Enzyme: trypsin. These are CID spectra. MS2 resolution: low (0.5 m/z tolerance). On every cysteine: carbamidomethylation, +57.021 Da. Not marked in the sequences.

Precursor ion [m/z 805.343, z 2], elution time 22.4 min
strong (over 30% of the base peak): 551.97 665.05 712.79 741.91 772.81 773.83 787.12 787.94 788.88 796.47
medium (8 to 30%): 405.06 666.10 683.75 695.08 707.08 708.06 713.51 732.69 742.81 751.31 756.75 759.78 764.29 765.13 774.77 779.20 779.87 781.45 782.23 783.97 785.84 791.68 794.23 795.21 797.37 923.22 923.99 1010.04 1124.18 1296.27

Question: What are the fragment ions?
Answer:
y3	405.06
y4	551.97
y5	665.05
y5 iso1	666.10
y12^2	712.79
y6	794.23
p-18^2	796.47
y7	923.22
y8	1010.04
y9	1124.18

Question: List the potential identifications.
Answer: GQEGNNSEELM[Oxidation]ETR [confident]

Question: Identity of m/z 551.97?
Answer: The peak at m/z 551.97 is y4: the last 4 residues (METR), charge 1+.

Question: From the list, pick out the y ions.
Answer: y3, y4, y5, y6, y7, y8, y9 and y12.

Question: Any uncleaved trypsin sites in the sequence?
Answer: None were missed.